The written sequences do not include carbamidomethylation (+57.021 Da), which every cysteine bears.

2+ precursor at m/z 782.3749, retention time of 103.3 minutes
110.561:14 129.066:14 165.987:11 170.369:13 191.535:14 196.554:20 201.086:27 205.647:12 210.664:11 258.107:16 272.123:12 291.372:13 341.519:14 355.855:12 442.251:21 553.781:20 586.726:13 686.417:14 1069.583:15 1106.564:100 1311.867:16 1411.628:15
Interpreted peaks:
201.09  b2
258.11  internal-EAG
272.12  b3
553.78  y9++
1106.56  y9
Best hit: AEAGEPAEFSIWTR
Estimated confidence: possible

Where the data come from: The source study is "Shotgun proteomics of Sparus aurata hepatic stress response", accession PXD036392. Species of origin: Sparus aurata. Conditions of this sample: material: liver; trial: overcrowding; time: 54 days. Enzymatic digestion was performed using trypsin. Run on Q Exactive.